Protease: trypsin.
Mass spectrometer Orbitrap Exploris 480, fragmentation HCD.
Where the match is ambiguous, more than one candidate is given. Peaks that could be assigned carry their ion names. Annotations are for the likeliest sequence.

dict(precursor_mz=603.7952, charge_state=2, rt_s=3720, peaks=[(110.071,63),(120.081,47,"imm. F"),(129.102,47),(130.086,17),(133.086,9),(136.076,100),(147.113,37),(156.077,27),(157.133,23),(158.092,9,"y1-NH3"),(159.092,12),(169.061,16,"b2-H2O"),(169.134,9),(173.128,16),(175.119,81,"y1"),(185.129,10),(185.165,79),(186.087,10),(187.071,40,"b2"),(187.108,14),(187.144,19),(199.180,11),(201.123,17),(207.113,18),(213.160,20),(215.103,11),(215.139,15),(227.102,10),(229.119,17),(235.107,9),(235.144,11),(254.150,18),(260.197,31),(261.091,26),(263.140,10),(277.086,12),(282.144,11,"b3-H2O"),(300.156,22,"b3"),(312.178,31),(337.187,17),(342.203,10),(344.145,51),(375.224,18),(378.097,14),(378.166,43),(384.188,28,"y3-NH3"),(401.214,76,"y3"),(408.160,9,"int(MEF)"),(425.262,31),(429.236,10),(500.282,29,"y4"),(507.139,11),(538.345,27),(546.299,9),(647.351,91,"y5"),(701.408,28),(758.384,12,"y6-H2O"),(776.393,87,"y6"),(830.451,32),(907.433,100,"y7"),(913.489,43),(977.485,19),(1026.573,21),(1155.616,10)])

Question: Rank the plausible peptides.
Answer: EGIMEFVPER, confident
Probably mixed in: IVDDM(+15.99)ELM(+15.99)EYLIHR (3+), giving b2 213.160, y2 312.178, y3 425.262, y4 538.345, y5 701.408, y6 830.451, y7 977.485